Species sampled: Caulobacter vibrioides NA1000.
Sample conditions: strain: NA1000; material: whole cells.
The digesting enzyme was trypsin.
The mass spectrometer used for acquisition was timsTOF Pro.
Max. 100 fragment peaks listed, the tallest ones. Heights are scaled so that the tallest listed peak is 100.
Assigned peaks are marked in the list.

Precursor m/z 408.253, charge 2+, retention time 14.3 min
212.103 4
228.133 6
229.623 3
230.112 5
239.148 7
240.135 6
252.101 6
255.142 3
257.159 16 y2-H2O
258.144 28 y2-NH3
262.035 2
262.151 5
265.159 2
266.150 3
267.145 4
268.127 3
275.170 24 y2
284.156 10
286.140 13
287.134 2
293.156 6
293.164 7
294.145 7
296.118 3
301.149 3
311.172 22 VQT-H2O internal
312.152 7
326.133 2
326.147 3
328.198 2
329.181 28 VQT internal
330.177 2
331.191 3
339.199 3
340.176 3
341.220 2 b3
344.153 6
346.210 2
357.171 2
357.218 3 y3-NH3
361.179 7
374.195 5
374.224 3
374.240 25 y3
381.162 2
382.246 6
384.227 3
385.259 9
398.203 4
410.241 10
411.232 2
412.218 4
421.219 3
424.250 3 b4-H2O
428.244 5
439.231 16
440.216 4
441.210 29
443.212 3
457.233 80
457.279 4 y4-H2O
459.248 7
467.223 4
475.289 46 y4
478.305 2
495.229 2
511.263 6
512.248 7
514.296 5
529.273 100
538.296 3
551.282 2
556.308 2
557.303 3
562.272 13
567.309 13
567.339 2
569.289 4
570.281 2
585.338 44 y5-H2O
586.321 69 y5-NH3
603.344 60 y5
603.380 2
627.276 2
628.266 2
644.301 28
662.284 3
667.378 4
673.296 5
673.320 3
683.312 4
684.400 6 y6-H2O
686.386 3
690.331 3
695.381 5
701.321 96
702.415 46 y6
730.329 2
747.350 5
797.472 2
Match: IVQTVQK [almost certain]
Calculated mass: 814.4913 Da | Matched intensity: 38% | Bond coverage: 5 of 6 | Source protein: RNA polymerase sigma factor RpoD (rpoD, P52324) | Position in protein: 400-406 | Measured neutral mass: 814.491 Da
Probably mixed in: LGDAPGER [z=2] - b3 286.140, y5 529.273, y6 644.301, y7 701.321